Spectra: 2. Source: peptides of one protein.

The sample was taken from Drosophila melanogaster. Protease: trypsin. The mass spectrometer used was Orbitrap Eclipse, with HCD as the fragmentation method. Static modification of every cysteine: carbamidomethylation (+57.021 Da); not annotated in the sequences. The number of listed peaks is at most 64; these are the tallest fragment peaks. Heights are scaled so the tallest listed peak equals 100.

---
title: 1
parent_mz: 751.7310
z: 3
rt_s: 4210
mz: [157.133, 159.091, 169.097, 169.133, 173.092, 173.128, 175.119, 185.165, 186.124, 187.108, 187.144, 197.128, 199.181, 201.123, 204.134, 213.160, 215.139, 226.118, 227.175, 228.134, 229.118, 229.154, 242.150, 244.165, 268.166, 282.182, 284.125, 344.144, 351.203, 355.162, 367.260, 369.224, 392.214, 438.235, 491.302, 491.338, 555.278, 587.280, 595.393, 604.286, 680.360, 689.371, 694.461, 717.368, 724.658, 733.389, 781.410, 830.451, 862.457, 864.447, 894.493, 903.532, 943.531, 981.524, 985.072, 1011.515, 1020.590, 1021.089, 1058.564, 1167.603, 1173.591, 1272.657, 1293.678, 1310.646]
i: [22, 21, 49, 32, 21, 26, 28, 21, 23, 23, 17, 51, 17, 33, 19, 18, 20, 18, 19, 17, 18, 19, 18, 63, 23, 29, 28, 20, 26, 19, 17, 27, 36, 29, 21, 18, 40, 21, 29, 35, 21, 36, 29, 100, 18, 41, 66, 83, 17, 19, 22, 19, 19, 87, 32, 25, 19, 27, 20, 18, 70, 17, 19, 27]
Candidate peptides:
#1 ARDFNIILDDVSLTELSFGK | 99%
Interpreted peaks: y2-H2O at 186.12, y2-NH3 at 187.11, y2 at 204.13, internal LDD at 344.14, y3 at 351.20, y4 at 438.24, b5 at 604.29, y6 at 680.36, a6 at 689.37, b6 at 717.37, y7 at 781.41, b7 at 830.45, y8 at 894.49, b8 at 943.53, y9 at 981.52, b9 at 1058.56, b10 at 1173.59, b11 at 1272.66, y12 at 1310.65
Likely interfering peptide: VPAIVDGKFQLGESVSIVRYLADKGVFSEQLYPK/5 at m/z 751.41, with b2 at 197.13, y2 at 244.17, b3 at 268.17, y7 at 864.45, y8 at 1011.52, y10 at 1167.60

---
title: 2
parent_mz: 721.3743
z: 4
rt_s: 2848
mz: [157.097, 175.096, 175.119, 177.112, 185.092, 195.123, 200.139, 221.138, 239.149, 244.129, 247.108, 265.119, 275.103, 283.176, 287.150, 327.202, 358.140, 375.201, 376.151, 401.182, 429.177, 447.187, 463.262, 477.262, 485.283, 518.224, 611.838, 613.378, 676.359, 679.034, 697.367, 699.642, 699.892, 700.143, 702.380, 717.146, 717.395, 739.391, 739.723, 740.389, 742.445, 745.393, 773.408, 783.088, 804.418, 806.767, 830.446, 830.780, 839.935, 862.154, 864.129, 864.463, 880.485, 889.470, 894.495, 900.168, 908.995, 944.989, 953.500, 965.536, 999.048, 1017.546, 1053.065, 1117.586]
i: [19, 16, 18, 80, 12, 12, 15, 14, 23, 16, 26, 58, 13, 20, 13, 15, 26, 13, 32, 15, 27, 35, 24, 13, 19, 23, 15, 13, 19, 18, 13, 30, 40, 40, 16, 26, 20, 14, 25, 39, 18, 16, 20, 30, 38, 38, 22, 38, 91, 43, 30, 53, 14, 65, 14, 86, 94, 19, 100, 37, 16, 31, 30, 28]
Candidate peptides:
#1 EYTAAIEAKQVAQQEAQRAVFFVER | 99%
Interpreted peaks: y1 at 175.12, internal AK at 200.14, internal TAA at 244.13, a2 at 265.12, b2-H2O at 275.10, b3-H2O at 376.15, b4-H2O at 447.19, b5-H2O at 518.22, y10²⁺ at 611.84, y11²⁺ at 676.36, y5 at 697.37, y18³⁺ at 702.38, y12²⁺ at 740.39, y19³⁺ at 745.39, y20³⁺ at 783.09, y13²⁺ at 804.42, y21³⁺ at 806.77, y22³⁺ at 830.45, y22³⁺ 13C at 830.78, y14²⁺ at 839.94, y23³⁺ at 864.13, y23³⁺ 13C at 864.46, y15²⁺ at 889.47, y16-NH3²⁺ at 944.99, y16²⁺ at 953.50, y17²⁺ at 1017.55, y18²⁺ at 1053.07, y19²⁺ at 1117.59

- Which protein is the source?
  Prohibitin (Phb2, A8DYI6).

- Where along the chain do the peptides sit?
  ARDFNIILDDVSLTELSFGK (173-192), EYTAAIEAKQVAQQEAQRAVFFVER (193-217).

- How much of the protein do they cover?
  Coverage 13% (45/338 residues).